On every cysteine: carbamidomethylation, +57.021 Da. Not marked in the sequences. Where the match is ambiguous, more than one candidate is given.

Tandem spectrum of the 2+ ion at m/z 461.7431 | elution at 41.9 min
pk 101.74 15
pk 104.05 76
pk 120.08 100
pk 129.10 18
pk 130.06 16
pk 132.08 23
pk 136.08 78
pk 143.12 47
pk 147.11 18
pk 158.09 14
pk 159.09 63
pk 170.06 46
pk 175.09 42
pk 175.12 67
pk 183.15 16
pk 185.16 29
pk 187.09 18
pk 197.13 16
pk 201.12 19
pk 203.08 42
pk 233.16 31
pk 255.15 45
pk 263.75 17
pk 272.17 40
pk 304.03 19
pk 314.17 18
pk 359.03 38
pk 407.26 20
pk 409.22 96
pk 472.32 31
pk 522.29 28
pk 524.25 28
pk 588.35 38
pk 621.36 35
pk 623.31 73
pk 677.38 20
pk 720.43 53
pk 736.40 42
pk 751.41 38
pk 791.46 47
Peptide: WLVDFSR - 0.90
Theoretical neutral mass: 921.4709 Da
Assignments:
mz,ion
120.08,Imm-F
409.22,y3
623.31,y5
175.12,y1
159.09,Imm-W
736.40,y6
272.17,a2
524.25,y4
158.09,y1-NH3

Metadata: The proteins were cleaved with trypsin.